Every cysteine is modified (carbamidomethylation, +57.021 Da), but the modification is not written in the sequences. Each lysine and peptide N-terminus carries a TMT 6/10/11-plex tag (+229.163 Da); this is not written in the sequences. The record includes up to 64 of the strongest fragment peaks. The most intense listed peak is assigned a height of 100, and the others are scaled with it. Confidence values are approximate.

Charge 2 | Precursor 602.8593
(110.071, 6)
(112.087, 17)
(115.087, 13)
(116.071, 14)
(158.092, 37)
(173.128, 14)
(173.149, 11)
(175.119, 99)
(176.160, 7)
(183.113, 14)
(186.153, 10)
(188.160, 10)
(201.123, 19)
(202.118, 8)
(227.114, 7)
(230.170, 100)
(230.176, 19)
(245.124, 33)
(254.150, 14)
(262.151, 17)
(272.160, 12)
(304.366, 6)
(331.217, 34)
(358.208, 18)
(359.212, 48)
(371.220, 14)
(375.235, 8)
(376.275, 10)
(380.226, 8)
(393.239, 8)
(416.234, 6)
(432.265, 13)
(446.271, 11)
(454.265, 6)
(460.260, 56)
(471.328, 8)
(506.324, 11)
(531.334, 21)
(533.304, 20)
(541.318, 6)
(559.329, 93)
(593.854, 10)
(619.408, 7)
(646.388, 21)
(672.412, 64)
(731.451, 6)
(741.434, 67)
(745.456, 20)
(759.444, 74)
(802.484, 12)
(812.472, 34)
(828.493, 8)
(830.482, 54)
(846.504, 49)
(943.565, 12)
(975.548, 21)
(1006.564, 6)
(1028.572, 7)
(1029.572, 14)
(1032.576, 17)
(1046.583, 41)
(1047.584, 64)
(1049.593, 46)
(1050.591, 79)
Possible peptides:
  ETVLSALSR (0.99)
Mods: only the fixed ones
Calculated monoisotopic mass: 1203.7026 Da
Error: +1.2 ppm
Share of listed intensity explained: 70%
Observed mass: 1203.704 Da
Order taken from the database: none
Annotated peaks: 112.087 -> imm R-NH3 | 158.092 -> y1-NH3 | 173.128 -> int. TV-CO | 175.119 -> y1 | 183.113 -> int. TV-H2O | 201.123 -> int. TV | 230.170 -> intact tag | 245.124 -> y2-NH3 | 254.150 -> int. LSA-H2O | 262.151 -> y2 | 272.160 -> int. LSA | 331.217 -> a1 | 358.208 -> y3-NH3 | 359.212 -> b1 | 375.235 -> y3 | 432.265 -> a2 | 446.271 -> y4 | 460.260 -> b2 | 531.334 -> a3 | 533.304 -> y5 | 541.318 -> b3-H2O | 559.329 -> b3 | 593.854 -> precursor-H2O 2+ | 646.388 -> y6 | 672.412 -> b4 | 731.451 -> a5 | 741.434 -> b5-H2O | 745.456 -> y7 | 759.444 -> b5 | 802.484 -> a6 | 812.472 -> b6-H2O | 828.493 -> y8-H2O | 830.482 -> b6 | 846.504 -> y8 | 943.565 -> b7

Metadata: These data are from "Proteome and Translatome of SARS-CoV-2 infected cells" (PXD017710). Source species: Homo sapiens. Proteolytic enzyme: trypsin. Instrument = Q Exactive HF; fragmentation = HCD.